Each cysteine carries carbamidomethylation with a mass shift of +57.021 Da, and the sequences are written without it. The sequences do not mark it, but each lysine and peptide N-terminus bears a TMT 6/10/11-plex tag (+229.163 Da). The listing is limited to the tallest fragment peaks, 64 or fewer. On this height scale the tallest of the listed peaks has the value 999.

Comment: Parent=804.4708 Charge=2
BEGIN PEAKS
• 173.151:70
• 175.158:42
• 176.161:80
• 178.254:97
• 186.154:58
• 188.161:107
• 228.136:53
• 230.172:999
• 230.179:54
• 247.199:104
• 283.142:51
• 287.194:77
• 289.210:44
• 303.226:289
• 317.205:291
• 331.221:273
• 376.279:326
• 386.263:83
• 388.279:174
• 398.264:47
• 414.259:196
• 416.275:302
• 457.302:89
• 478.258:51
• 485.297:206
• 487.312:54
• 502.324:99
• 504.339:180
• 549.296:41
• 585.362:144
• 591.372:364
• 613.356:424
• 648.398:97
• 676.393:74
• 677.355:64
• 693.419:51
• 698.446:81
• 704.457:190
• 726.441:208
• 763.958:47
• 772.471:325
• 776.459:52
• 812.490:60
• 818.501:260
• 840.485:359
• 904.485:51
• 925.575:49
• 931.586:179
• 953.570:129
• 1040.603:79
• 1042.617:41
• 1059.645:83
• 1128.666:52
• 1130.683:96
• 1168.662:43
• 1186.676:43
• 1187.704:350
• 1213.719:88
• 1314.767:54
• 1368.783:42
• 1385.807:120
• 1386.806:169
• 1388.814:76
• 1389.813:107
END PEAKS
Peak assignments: 230.172: cleaved tag | 613.356: b4-CH4SO | 591.372: y3 | 840.485: b6-CH4SO | 376.279: y1 | 772.471: p-CH4SO^2 | 303.226: a1 | 331.221: b1 | 818.501: y5 | 726.441: b5-CH4SO | 485.297: b3-CH4SO | 414.259: b2-CH4SO | 704.457: y4 | 504.339: y2 | 931.586: y6 | 953.570: b7-CH4SO | 1130.683: y8 | 1213.719: y9-CH4SO | 1059.645: y7 | 1040.603: b8-CH4SO | 677.355: b4 | 487.312: y2-NH3 | 904.485: b6 | 478.258: b2 | 1168.662: b9-CH4SO | 1042.617: y7-NH3 | 549.296: b3
Proposed peptide: TM(ox)AQLNLSQK
Conf.: 99%
Mass error: +9.5 ppm | Intensity explained: 61% | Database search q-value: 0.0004 | From protein: dITP/XTP pyrophosphatase (Dhaf_4388, B8FVJ1) | Location: 172-181 | Protein's organism: Desulfitobacterium hafniense | Observed mass: 1606.927 Da | Order not fixed by the main ion series: none

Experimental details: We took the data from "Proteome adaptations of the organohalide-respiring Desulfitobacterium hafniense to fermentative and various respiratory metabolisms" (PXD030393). The sample was sourced from Desulfitobacterium hafniense DCB-2. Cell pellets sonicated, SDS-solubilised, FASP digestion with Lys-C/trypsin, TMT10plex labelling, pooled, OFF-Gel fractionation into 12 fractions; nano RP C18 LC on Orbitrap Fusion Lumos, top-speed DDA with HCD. Proteins were cut into peptides with trypsin. The peptide ions were fragmented by HCD; the mass spectrometer was Orbitrap Fusion Lumos.